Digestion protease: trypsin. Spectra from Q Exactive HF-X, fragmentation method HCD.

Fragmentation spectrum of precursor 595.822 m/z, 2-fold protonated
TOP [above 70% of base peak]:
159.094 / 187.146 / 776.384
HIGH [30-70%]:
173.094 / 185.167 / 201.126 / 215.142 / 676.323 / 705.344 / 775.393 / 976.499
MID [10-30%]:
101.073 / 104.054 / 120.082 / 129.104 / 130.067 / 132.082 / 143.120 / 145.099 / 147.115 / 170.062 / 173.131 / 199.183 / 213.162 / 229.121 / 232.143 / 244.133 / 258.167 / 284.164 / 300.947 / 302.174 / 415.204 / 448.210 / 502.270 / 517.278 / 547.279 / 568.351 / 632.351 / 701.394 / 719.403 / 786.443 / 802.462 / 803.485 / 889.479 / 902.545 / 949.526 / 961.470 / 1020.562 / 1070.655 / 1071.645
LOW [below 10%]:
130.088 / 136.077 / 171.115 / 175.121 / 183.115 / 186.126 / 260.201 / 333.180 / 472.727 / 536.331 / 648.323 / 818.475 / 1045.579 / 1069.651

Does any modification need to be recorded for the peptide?
Nope.

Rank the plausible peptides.
TLSIAGMGLDGR
Certainty: 99%

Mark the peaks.
104.054 -> immonium M, 175.121 -> y1, 187.146 -> a2, 215.142 -> b2, 232.143 -> y2, 284.164 -> b3-H2O, 302.174 -> b3, 517.278 -> y5, 648.323 -> y6, 705.344 -> y7, 776.384 -> y8, 976.499 -> y10

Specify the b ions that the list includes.
b2 and b3.